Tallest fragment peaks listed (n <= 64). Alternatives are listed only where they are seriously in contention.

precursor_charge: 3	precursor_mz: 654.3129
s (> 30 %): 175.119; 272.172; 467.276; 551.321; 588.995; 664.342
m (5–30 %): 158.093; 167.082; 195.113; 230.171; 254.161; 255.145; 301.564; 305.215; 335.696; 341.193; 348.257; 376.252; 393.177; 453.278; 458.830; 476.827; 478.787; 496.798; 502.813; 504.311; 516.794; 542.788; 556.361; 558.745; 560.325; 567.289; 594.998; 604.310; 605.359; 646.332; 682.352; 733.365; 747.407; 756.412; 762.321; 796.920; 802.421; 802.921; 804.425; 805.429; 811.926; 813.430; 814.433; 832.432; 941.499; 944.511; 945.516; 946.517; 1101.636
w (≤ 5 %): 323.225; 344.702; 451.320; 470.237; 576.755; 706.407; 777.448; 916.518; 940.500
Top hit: [TMTpro]-AQTTARVS[Phospho]PPES[Phospho]PR [confident, 99%]
Molecular formula: C70[13C]7H132N22[15N]2O31P2; Calculated mass: 1959.9141 Da; Error: +1.4 ppm; Intensity explained: 52%; Bond coverage: 9 of 13; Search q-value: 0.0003; Observed mass: 1959.917 Da
Marked peaks: y1 175.119, y2 272.172, y6 762.321, b1 376.252, b2 504.311, b3 605.359, b4 706.407, b5 777.448, b6(2+) 467.276, y1-NH3 158.093, y2-H2O 254.161, y2-NH3 255.145, y3-H3PO4 341.193, y4-H3PO4 470.237, y5-H3PO4 567.289, y6-H3PO4 664.342, b6-NH3 916.518, b8-H3PO4 1101.636, b8-H3PO4(2+) 551.321, a1 348.257, PP internal 195.113, tag ion 305.215

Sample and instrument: The sample under study is from Mus musculus. The proteins had been digested by trypsin. Recorded with HCD fragmentation (instrument: Q Exactive HF).